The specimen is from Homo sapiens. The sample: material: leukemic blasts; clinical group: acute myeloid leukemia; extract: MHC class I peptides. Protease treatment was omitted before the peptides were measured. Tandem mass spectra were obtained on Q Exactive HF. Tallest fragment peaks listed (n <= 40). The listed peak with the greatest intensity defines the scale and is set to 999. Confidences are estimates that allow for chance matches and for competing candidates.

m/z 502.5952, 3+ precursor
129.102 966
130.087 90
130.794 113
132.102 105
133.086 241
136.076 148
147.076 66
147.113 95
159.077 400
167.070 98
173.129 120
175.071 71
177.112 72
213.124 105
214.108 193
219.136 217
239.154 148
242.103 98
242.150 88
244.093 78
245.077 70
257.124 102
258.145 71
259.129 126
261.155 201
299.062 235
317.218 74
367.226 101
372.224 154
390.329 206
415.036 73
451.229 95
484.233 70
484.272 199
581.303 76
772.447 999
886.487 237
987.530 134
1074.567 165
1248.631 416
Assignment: TGVSSSTNPFRPQK
Reliability: firm
PTMs: none | Calculated mass: 1504.7634 Da | Precursor error: +0.2 ppm | Intensity explained: 52% | Backbone bonds with an ion: 9 of 13 | Measured neutral mass: 1504.764 Da | Order not shown by the fragments: T1-G2, P9-R11, P12-Q13
What each peak is:
129.102 966 y1-H2O
130.087 90 y1-NH3
130.794 113 ?
132.102 105 ?
133.086 241 ?
136.076 148 ?
147.076 66 ?
147.113 95 y1
159.077 400 b2
167.070 98 ?
173.129 120 ?
175.071 71 ?
177.112 72 ?
213.124 105 ?
214.108 193 ?
219.136 217 ?
239.154 148 ?
242.103 98 ?
242.150 88 ?
244.093 78 ?
245.077 70 ?
257.124 102 ?
258.145 71 b3
259.129 126 ?
261.155 201 ?
299.062 235 ?
317.218 74 ?
367.226 101 ?
372.224 154 y3
390.329 206 ?
415.036 73 ?
451.229 95 ?
484.233 70 ?
484.272 199 ?
581.303 76 y10²⁺
772.447 999 y6
886.487 237 y7
987.530 134 y8
1074.567 165 y9
1248.631 416 y11